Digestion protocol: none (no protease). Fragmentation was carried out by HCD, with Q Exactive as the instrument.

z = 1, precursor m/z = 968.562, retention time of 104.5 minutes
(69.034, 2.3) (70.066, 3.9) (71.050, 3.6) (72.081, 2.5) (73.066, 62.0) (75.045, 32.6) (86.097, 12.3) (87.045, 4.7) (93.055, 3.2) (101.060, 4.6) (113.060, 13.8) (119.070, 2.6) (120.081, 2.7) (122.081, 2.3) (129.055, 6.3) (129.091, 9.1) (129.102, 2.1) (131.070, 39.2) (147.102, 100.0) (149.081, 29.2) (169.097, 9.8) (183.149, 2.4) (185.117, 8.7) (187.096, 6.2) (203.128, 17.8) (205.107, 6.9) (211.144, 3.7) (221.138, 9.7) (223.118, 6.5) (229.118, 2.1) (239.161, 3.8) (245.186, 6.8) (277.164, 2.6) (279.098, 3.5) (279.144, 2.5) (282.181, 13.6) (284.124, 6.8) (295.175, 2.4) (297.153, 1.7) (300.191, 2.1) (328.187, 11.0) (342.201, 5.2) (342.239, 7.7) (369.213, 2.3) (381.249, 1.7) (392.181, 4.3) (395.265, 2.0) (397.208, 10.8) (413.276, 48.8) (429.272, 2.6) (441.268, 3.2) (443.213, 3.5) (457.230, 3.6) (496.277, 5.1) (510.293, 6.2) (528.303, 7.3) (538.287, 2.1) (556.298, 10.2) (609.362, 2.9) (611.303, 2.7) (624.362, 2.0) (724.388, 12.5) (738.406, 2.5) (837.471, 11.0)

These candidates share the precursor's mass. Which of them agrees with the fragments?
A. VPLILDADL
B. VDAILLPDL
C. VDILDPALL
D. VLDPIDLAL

Option: C; peptide: VDILDPALL. Matched b and y fragment ions: 1 for A, 1 for B, 8 for C and 2 for D.

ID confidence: 90%
Assignments:
- 70.066: imm. P
- 72.081: imm. V
- 86.097: imm. L/I
- 245.186: y2
- 282.181: internal PAL
- 284.124: internal DPA
- 300.191: a3
- 328.187: b3
- 342.201: internal DIL
- 395.265: y4-H2O
- 397.208: internal LDPA
- 413.276: y4
- 441.268: b4
- 457.230: internal DILD
- 510.293: y5-H2O
- 528.303: y5
- 538.287: b5-H2O
- 556.298: b5
- 724.388: b7
- 837.471: b8